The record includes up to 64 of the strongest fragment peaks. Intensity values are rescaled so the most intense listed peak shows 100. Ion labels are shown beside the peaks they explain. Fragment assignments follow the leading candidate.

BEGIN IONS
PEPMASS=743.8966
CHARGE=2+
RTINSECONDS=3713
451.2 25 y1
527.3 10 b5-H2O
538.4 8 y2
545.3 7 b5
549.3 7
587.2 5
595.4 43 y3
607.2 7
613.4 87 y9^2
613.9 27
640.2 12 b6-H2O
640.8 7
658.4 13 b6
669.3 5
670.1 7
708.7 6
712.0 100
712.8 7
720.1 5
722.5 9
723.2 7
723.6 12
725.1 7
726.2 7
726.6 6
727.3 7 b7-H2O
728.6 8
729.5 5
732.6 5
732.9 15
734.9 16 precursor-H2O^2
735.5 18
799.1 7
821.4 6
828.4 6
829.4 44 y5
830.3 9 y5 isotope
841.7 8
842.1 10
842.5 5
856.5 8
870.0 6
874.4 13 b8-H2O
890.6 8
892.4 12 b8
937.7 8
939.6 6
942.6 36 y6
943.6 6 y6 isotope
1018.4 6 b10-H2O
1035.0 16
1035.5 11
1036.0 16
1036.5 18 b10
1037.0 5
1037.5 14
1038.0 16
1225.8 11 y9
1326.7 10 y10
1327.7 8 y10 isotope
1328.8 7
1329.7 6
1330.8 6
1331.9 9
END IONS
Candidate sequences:
1) C[+57.0215]TPSVISFGSK[+304.2071] (very strong)
Modified residues: carbamidomethylation on C1 and a TMTpro tag on K11
Formula: C59[13C]7H108N14[15N]2O20S
Monoisotopic mass: 1485.7822 Da
Precursor error: -2.4 ppm
Intensity explained: 46%
Backbone bonds with an ion: 7 of 10
Protein: Heat shock protein 105 kDa (HSPH1, Q92598)
Measured neutral mass: 1485.779 Da
Order taken from the database: P3-V5, S7-F8

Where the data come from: Biological source: Homo sapiens. The study examines changes in RNA-binding proteins in malignant pleural mesothelioma using orthogonal organic phase separation (OOPS). Interfaces (RNA-bound proteins) and inputs (total proteome) of three patient-derived mesothelioma cell lines and healthy primary control cells grown under standard conditions were TMT-multiplexed and analysed, with each deposited result covering all cell lines. OOPS (AGPC phase partition) interfaces and inputs solubilised in RapiGest, reduced, alkylated, trypsin digested, TMTpro labelled, high-pH reverse-phase fractionated; nano-LC C18 on Orbitrap Eclipse, DDA with TMT MS2/MS3. The digest was prepared with trypsin. Tandem mass spectra were obtained by CID. Fragments were measured at unit resolution, so match them within 0.5 m/z.